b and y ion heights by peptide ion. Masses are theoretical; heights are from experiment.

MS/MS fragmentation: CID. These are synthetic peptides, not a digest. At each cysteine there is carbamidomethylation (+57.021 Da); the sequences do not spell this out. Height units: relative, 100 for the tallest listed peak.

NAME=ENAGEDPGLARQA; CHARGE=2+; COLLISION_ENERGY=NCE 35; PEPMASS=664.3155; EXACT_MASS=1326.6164
ProductMz	Int.	ion
218.114	2	y2
244.093	3	b2
315.130	7	b3
356.709	4	y7 2+
372.151	1	b4
374.215	18	y3
445.252	40	y4
478.743	1	y9 2+
501.194	5	b5
507.254	5	y10 2+
542.773	11	y11 2+
555.762	3	b11 2+
558.336	6	y5
599.794	6	y12 2+
615.357	18	y6
616.221	48	b6
619.792	14	b12 2+
712.410	100	y7
713.274	31	b7
770.295	3	b8
827.437	39	y8
883.379	12	b9
954.416	7	b10
956.480	5	y9
1013.501	12	y10
1084.538	8	y11
1110.517	5	b11
$$$$

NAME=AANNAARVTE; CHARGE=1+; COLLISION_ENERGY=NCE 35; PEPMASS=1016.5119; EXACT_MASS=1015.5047
ProductMz	Int.	ion
442.204	11	b5
504.278	9	y4
575.315	14	y5
646.352	32	y6
669.343	100	b7
760.395	32	y7
768.411	17	b8
869.459	71	b9
874.438	29	y8
$$$$

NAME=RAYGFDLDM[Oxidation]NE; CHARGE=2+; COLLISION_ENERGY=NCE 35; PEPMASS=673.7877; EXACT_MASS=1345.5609
ProductMz	Int.	ion
228.146	10	b2
262.103	21	y2
298.153	17	b5 2+
391.209	21	b3
409.139	19	y3
412.208	13	b7 2+
448.230	11	b4
469.722	3	b8 2+
524.166	44	y4
543.240	38	b9 2+
595.299	75	b5
600.261	100	b10 2+
637.250	27	y5
710.326	33	b6
752.277	36	y6
823.410	87	b7
899.345	8	y7
938.437	48	b8
956.367	22	y8
1085.472	60	b9
1119.430	22	y9
1199.515	13	b10
$$$$

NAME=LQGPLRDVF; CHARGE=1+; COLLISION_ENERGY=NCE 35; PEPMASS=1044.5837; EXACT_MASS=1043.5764
ProductMz	Int.	ion
396.224	1	b4
509.308	2	b5
536.283	5	y4
649.367	3	y5
665.409	24	b6
746.420	18	y6
780.436	100	b7
803.441	24	y7
879.505	34	b8
931.500	2	y8
$$$$

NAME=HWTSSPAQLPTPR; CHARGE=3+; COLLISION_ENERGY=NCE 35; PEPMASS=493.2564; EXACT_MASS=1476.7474
ProductMz	Int.	ion
235.640	12	y4 2+
272.172	3	y2
292.182	6	y5 2+
300.132	1	b5 2+
348.659	6	b6 2+
356.211	6	y6 2+
373.219	3	y3
384.177	11	b7 2+
391.730	2	y7 2+
425.193	3	b3
440.256	7	y8 2+
448.206	34	b8 2+
470.272	99	y4
483.772	15	y9 2+
504.749	100	b9 2+
512.225	2	b4
553.275	4	b10 2+
583.356	14	y5
599.257	9	b5
603.799	2	b11 2+
696.310	2	b6
711.415	7	y6
767.347	5	b7
782.452	1	y7
895.406	16	b8
1008.490	5	b9
$$$$

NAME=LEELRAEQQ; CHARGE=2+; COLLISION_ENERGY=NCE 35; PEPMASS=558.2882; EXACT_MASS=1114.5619
ProductMz	Int.	ion
243.134	59	b2
275.135	20	y2
316.162	4	y5 2+
356.703	2	b6 2+
372.177	35	b3
372.704	5	y6 2+
404.178	4	y3
421.224	2	b7 2+
437.225	9	y7 2+
475.215	19	y4
485.261	40	b4
501.746	18	y8 2+
631.316	62	y5
641.362	35	b5
712.399	21	b6
744.400	44	y6
841.441	72	b7
873.442	97	y7
969.500	100	b8
1002.485	5	y8
$$$$

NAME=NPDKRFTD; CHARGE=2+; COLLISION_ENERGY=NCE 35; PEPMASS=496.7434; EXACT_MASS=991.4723
ProductMz	Int.	ion
212.103	5	b2
235.092	9	y2
327.130	13	b3
333.682	15	y5 2+
379.701	4	b6 2+
382.161	6	y3
391.196	63	y6 2+
430.225	38	b7 2+
439.722	100	y7 2+
538.262	17	y4
611.326	5	b5
666.357	57	y5
758.394	15	b6
781.384	11	y6
878.437	3	y7
$$$$

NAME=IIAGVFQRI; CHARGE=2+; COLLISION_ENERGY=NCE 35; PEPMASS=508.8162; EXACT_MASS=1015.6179
ProductMz	Int.	ion
227.175	32	b2
288.203	7	y2
298.213	10	b3
355.234	3	b4
395.732	15	y7 2+
416.262	10	y3
443.269	31	b8 2+
452.274	4	y8 2+
454.302	30	b5
563.330	53	y4
601.371	6	b6
662.398	7	y5
719.420	24	y6
729.429	4	b7
790.457	100	y7
885.531	2	b8
903.541	1	y8
$$$$